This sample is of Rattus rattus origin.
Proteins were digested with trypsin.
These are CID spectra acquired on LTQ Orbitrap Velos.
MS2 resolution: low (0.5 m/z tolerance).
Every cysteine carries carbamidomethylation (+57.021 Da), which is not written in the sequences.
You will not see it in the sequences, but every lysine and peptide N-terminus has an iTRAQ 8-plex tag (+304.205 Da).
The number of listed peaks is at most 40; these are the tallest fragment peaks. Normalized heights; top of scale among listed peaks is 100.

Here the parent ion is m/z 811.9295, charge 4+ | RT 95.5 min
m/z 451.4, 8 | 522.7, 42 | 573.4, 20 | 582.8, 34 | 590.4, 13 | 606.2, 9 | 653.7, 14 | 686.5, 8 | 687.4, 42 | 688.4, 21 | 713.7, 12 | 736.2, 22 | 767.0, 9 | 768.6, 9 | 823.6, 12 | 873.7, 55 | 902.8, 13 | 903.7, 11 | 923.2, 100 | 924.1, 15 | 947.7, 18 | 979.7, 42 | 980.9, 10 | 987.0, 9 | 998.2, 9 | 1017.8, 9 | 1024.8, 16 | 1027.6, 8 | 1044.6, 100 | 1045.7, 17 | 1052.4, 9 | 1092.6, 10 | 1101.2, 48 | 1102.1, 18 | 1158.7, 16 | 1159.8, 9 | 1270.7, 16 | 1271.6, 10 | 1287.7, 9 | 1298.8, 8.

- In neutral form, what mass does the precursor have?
  It comes to 3243.689 Da, via (m/z − 1.00728) × 4.

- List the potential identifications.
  {"LGDPAEYAHLVQM(ox)VIENPFLNGEVIR": 0.99}

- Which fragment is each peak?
  y5 (573.4); y8 (947.7); y9 (1044.6); y9++ (522.7); y10 (1158.7); y11 (1287.7); b3 (590.4); b10++ (686.5); b11++ (736.2); b13++ (873.7); b14++ (923.2); b15++ (979.7); b17++ (1101.2); y9-NH3 (1027.6); y6 or b4 (687.4); y9 isotope (1045.7); y10 isotope (1159.8)

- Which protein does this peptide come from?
  3-hydroxyacyl-CoA dehydrogenase type-2 (Hsd17b10, O70351, Rattus norvegicus), residues 227 to 252.

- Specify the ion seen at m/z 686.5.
  The peak at m/z 686.5 comes from b10++, that is, the first 10 residues (LGDPAEYAHL), charge 2+.

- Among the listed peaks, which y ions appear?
  y5, y8, y9, y10 and y11.